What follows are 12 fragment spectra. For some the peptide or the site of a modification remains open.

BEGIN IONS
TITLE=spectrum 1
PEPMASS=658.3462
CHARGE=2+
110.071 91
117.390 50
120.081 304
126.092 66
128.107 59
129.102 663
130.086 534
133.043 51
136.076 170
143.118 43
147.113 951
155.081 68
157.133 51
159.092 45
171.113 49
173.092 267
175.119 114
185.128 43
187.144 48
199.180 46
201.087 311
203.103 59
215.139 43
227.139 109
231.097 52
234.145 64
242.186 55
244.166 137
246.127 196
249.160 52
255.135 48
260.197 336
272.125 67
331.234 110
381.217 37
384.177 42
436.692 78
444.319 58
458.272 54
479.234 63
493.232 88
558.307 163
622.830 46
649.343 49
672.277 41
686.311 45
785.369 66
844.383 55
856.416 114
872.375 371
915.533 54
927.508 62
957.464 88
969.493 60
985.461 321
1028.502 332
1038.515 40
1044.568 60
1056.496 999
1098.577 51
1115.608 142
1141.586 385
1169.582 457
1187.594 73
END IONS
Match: EAAEKEQELLR (confidence 0.70); alternatively GDTDRLTPEALK (confidence 0.10); alternatively something else (confidence 0.20)
Neutral mass: 1314.678 Da
Peak identities (first sequence):
  173.092 a2
  175.119 y1
  201.087 b2
  272.125 b3
  458.272 y7++
  558.307 y9++
  649.343 parent-H2O++
  915.533 y7
  1028.502 b9
  1044.568 y8
  1098.577 y9-NH3
  1115.608 y9
  1141.586 b10

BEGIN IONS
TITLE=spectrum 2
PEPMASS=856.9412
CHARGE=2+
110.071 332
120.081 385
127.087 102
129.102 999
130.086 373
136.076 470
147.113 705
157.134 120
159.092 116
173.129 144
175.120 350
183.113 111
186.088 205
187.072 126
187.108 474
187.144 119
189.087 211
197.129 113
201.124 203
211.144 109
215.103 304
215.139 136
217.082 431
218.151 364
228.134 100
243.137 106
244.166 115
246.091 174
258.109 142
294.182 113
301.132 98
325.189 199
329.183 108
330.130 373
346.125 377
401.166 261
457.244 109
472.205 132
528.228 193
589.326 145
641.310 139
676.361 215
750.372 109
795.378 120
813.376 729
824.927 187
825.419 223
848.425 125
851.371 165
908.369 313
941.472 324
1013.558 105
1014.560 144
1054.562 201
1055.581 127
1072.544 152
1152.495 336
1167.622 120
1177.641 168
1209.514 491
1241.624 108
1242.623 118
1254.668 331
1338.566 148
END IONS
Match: SEELSLLKPSGDYFK (confidence 0.99)
Theoretical neutral mass: 1711.8669 Da; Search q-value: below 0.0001; Source protein: Fermitin family homolog 1 (FERMT1, Q9BQL6); Neutral mass: 1711.868 Da
Peak identities:
  120.081 imm(F)
  129.102 y1-H2O
  130.086 y1-NH3
  136.076 imm(Y)
  147.113 y1
  189.087 a2
  217.082 b2
  294.182 y2
  346.125 b3
  457.244 y3
  528.228 b5-H2O
  641.310 b6-H2O
  795.378 y7-H2O
  813.376 y7
  848.425 parent-NH3++
  941.472 y8
  1054.562 y9
  1254.668 y11

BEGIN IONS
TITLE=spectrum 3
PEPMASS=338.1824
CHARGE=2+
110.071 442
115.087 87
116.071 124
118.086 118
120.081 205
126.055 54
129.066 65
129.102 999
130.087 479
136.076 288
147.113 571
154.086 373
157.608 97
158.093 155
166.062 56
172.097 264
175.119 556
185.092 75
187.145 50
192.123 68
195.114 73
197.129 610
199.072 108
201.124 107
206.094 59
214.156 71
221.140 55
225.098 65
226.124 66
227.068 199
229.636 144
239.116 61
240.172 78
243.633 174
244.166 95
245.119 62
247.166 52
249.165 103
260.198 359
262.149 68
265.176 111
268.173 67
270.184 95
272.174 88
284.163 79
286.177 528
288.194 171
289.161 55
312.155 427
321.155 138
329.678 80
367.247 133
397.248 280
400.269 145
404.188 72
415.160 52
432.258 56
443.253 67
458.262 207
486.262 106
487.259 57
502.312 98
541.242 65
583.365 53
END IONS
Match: AGFAGPR (confidence 0.70); alternatively something else (confidence 0.30)
Neutral mass: 674.350 Da
Peak identities:
  120.081 imm(F)
  129.066 b2
  158.093 y1-NH3
  175.119 y1
  272.174 y2
  404.188 b5

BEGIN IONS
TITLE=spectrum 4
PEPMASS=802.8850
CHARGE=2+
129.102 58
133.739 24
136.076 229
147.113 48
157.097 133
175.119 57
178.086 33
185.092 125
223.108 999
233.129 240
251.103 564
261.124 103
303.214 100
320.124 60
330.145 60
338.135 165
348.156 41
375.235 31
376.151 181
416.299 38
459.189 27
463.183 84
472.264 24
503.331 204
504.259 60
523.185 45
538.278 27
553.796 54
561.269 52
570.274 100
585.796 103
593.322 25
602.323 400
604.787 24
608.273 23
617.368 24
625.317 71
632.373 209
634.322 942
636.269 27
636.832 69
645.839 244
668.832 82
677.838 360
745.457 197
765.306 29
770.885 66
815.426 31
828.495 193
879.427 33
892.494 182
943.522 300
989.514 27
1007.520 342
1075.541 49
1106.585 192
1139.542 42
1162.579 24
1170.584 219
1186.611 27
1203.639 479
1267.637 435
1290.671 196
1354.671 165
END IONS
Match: SYSPYDM(ox)LESIRK (confidence 0.99)
Theoretical neutral mass: 1603.7552 Da; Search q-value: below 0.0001; Neutral mass: 1603.755 Da
Peak identities:
  129.102 y1-H2O
  136.076 imm(Y)
  147.113 y1
  157.097 int(SP-CO)
  185.092 int(SP)
  223.108 a2
  233.129 int(PY-CO)
  251.103 b2
  261.124 int(PY)
  303.214 y2
  320.124 b3-H2O
  330.145 int(YSP-H2O)
  338.135 b3
  348.156 int(YSP)
  376.151 int(PYD)
  416.299 y3
  463.183 int(SPYD)
  472.264 y8-CH4SO++
  503.331 y4
  504.259 y8++
  523.185 int(PYDM(ox))
  553.796 y9-CH4SO++
  585.796 y9++
  602.323 y10-CH4SO++
  625.317 y10-H2O++
  632.373 y5
  634.322 y10++
  636.269 int(PYDM(ox)L)
  645.839 y11-CH4SO++
  668.832 y11-H2O++
  677.838 y11++
  745.457 y6
  770.885 parent-CH4SO++
  828.495 y7-CH4SO
  892.494 y7
  943.522 y8-CH4SO
  989.514 y8-H2O
  1007.520 y8
  1106.585 y9-CH4SO
  1170.584 y9
  1203.639 y10-CH4SO
  1267.637 y10
  1290.671 y11-CH4SO
  1354.671 y11

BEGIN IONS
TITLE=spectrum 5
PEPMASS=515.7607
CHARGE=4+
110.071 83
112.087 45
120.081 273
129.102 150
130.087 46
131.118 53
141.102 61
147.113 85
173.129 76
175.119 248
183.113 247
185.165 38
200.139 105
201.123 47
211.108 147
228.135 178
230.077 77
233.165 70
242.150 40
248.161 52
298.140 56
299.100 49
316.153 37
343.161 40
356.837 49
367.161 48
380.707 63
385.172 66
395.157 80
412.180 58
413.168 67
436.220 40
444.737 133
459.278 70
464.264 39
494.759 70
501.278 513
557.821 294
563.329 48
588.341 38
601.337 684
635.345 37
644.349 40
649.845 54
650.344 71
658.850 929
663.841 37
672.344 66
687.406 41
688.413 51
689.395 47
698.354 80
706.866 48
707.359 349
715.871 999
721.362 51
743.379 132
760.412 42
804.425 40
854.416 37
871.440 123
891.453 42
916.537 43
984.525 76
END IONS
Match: NLHVVFTM(ox)NPSSEGLKDR (confidence 0.90)
Theoretical neutral mass: 2059.0157 Da; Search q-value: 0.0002; Source protein: Cytoplasmic dynein 1 heavy chain 1 (DYNC1H1, Q14204); Neutral mass: 2059.014 Da
Peak identities:
  110.071 imm(H)
  112.087 imm(R-NH3)
  120.081 imm(F)
  175.119 y1
  200.139 a2
  211.108 b2-NH3
  228.135 b2
  464.264 b4
  494.759 y9++
  563.329 b5
  588.341 y5
  804.425 y7
  891.453 y8

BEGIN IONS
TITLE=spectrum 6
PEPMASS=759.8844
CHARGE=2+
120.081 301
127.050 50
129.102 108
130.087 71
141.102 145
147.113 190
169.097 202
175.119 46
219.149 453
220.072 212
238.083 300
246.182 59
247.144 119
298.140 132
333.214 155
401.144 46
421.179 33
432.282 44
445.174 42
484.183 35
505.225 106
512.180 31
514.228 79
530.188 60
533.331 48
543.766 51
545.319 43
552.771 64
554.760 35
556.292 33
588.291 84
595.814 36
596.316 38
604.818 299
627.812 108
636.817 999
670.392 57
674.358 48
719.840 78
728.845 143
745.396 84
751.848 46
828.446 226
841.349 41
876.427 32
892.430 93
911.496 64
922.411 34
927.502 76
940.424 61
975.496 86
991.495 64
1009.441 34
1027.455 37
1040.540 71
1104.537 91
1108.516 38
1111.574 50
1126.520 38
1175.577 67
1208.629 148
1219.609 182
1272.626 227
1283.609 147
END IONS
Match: FVPAEM(ox)GTHTVSVK (confidence 0.99)
Theoretical neutral mass: 1517.7548 Da; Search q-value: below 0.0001; Source protein: Filamin-A (FLNA, P21333); Neutral mass: 1517.754 Da
Peak identities:
  120.081 imm(F)
  129.102 y1-H2O
  130.087 y1-NH3
  141.102 int(PA-CO)
  147.113 y1
  169.097 int(PA)
  219.149 a2
  246.182 y2
  247.144 b2
  298.140 int(PAE)
  333.214 y3
  432.282 y4
  445.174 int(PAEM(ox))
  533.331 y5
  543.766 y10-H2O++
  552.771 y10++
  556.292 y11-CH4SO++
  588.291 y11++
  604.818 y12-CH4SO++
  627.812 y12-H2O++
  636.817 y12++
  670.392 y6
  911.496 y9-CH4SO
  975.496 y9
  1040.540 y10-CH4SO
  1104.537 y10
  1111.574 y11-CH4SO
  1175.577 y11
  1208.629 y12-CH4SO
  1272.626 y12

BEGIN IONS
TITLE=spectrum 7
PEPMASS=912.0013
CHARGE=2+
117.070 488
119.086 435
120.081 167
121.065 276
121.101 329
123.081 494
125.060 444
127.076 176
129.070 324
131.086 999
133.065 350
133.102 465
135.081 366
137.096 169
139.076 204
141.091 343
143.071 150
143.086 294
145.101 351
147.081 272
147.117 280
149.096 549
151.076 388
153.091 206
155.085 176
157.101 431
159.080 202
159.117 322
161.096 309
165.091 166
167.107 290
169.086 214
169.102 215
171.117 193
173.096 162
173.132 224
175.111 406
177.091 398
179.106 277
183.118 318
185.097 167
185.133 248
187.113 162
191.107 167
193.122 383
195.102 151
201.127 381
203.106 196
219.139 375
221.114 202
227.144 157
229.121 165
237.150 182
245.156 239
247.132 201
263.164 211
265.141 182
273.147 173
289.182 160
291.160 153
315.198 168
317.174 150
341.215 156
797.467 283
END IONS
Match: unassigned
Neutral mass: 1821.988 Da

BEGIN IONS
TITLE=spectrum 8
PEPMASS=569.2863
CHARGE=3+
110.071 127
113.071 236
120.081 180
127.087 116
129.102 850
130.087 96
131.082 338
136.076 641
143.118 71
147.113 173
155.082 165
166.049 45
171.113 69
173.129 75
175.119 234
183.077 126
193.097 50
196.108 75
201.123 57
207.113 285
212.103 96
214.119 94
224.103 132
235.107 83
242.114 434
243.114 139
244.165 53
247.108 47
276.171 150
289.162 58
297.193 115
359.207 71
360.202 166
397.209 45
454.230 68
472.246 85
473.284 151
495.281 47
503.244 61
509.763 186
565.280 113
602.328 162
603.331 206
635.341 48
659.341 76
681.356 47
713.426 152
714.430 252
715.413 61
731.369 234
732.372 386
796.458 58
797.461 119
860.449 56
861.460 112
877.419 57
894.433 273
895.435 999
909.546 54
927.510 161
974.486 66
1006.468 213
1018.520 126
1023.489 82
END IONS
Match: no reliable match
Neutral mass: 1704.837 Da

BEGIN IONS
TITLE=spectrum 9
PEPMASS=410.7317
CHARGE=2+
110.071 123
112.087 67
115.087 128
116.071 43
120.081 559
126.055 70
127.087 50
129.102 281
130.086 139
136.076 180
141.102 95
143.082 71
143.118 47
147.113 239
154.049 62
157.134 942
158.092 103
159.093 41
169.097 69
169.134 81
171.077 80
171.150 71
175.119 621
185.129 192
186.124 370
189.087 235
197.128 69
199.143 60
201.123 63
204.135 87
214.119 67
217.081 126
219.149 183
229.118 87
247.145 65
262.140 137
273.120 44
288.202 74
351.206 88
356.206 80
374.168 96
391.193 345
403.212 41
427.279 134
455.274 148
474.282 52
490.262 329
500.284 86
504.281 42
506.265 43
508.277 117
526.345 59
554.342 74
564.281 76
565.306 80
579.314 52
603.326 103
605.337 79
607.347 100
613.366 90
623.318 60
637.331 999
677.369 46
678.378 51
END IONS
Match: AAVEVFGK (confidence 0.75); alternatively something else (confidence 0.25)
Neutral mass: 819.449 Da
Peak identities:
  115.087 a2
  120.081 imm(F)
  129.102 y1-H2O
  130.086 y1-NH3
  143.082 b2
  147.113 y1
  186.124 y2-H2O
  204.135 y2
  351.206 y3
  579.314 y5
  678.378 y6

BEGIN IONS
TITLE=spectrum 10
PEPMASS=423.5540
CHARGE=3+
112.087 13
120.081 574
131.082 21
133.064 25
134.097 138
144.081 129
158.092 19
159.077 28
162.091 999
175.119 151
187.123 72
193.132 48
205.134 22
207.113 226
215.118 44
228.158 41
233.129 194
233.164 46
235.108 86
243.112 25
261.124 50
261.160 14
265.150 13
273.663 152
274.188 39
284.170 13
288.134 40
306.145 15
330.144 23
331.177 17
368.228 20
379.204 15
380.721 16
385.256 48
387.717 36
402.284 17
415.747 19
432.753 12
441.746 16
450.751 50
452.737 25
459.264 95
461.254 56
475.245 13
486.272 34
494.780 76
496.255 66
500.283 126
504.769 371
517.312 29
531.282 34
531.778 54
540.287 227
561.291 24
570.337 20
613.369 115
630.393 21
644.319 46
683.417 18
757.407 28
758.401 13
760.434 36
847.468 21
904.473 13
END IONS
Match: unknown
Neutral mass: 1267.640 Da

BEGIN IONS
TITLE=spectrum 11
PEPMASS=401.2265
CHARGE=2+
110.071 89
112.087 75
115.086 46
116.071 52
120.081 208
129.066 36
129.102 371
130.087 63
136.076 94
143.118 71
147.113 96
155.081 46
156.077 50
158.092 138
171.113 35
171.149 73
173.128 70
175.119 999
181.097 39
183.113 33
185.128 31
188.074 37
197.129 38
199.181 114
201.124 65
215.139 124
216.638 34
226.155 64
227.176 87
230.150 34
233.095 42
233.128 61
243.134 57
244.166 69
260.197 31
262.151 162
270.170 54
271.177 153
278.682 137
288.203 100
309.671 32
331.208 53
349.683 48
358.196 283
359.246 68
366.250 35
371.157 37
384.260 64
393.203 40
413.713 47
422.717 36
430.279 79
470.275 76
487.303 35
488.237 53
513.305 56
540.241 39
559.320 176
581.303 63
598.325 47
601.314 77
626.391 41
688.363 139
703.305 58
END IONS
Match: LEEAALR (confidence 0.95)
Theoretical neutral mass: 800.4392 Da; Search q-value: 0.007; Neutral mass: 800.438 Da
Peak identities:
  112.087 imm(R-NH3)
  158.092 y1-NH3
  175.119 y1
  215.139 a2
  243.134 b2
  271.177 y2-NH3
  288.203 y2
  430.279 y4
  559.320 y5
  688.363 y6

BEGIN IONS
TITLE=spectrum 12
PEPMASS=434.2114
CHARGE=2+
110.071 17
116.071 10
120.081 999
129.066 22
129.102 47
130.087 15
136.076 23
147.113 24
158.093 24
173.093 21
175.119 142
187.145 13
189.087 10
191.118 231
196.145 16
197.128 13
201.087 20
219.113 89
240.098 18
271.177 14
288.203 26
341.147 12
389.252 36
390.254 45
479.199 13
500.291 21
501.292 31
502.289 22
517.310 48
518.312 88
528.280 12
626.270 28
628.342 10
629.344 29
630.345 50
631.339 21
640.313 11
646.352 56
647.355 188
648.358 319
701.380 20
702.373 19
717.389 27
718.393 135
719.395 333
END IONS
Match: QIFSC(cam)GR (confidence 0.45); alternatively something else (confidence 0.55)
Neutral mass: 866.408 Da
Peak identities:
  120.081 imm(F)
  158.093 y1-NH3
  175.119 y1
  479.199 y4
  626.270 y5

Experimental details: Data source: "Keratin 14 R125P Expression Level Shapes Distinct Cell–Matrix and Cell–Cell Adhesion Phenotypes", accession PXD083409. Species sampled: Homo sapiens. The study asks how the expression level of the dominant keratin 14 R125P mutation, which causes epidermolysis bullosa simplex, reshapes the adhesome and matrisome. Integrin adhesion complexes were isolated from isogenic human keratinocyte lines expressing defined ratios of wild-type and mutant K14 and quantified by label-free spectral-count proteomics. Proteolytic enzyme: trypsin. Acquisition instrument: Q Exactive HF.